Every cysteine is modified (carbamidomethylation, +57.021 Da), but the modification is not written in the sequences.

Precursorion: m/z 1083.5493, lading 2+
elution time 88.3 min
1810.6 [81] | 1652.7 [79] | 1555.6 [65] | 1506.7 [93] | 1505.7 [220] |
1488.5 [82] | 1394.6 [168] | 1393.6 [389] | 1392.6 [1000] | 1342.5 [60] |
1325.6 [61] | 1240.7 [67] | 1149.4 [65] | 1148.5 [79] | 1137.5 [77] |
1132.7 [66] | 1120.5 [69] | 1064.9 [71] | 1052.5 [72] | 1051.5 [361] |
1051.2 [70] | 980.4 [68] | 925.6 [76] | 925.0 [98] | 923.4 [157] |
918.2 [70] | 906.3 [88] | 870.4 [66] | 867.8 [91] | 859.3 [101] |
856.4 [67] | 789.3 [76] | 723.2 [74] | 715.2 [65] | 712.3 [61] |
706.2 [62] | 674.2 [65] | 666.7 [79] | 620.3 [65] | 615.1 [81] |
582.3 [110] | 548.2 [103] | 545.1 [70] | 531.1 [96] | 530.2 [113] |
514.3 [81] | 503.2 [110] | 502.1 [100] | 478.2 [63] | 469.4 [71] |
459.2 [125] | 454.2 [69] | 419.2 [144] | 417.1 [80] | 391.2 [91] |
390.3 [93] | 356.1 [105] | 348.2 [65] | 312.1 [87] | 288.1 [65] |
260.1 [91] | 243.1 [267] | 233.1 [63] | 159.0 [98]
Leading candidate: LEIASFLPEDAGQYLCLAR
Estimated probability: 99%
Modified residues: only the fixed ones
Monoisotopic mass: 2165.0827 Da
Matched intensity: 46%
Backbone bonds with an ion: 9 of 18
Precursor neutral mass: 2165.084 Da
Order taken from the database: L1-E2, P8-D10, Q13-R19
Assigned peaks: 243.1 -> b2, 356.1 -> b3, 502.1 -> y4-NH3, 514.3 -> b5, 870.4 -> y15++, 906.3 -> y7-NH3 or y16++, 923.4 -> y7, 980.4 -> y8, 1051.5 -> y9, 1052.5 -> y9 isotope, 1148.5 -> y10-H2O, 1392.6 -> y12, 1393.6 -> y12 isotope, 1505.7 -> y13, 1506.7 -> y13 isotope, 1652.7 -> y14, 1810.6 -> y16

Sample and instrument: Proteins were digested with trypsin. Fragmentation was done with HCD. Fragment masses are of low resolution, good to about 0.5 m/z.